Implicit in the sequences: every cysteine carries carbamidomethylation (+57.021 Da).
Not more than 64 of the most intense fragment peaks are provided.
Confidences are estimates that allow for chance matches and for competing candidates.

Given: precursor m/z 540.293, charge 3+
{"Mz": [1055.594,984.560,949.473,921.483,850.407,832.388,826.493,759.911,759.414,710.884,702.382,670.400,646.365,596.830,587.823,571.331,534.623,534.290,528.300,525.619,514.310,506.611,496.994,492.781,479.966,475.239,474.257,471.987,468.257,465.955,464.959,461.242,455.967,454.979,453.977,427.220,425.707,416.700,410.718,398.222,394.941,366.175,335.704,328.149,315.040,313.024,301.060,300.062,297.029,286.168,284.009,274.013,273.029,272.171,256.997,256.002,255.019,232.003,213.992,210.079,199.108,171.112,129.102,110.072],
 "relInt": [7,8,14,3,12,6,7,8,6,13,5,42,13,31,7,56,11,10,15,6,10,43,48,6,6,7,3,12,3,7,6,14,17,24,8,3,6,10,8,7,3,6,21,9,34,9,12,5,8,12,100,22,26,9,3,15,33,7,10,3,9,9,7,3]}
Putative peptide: TPEVHAGTGVVGNKPR (prob. 0.99)
Chemical formula: C69H115N23O22
Calculated monoisotopic mass: 1617.8587 Da
Share of listed intensity explained: 49%
Cleavages seen: 12 of 15
Protein: Splicing factor ESS-2 homolog (ESS2, Q96DF8)
Taxon: Homo sapiens
Precursor neutral mass: 1617.857 Da
Fragment ions: 110.072 (immonium H), 171.112 (a2), 199.108 (b2), 272.171 (y2), 286.168 (y5++), 328.149 (b3), 335.704 (y6++), 366.175 (internal EVH), 416.700 (b9-H2O++), 425.707 (b9++), 427.220 (b4), 474.257 (y14+++), 475.239 (b10++), 492.781 (y10++), 506.611 (y15+++), 514.310 (y4), 528.300 (y11++), 534.290 (precursor-H2O+++), 534.623 (precursor-NH3+++), 571.331 (y5), 587.823 (y12-H2O++), 596.830 (y12++), 646.365 (y13++), 670.400 (y6), 702.382 (y14-NH3++), 710.884 (y14++), 759.414 (y15++), 759.911 (y15++ isotope), 826.493 (y8), 832.388 (b9-H2O), 850.407 (b9), 921.483 (a10), 949.473 (b10), 984.560 (y10), 1055.594 (y11)

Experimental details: The sample originates from Homo sapiens. The peptide ions were fragmented by HCD.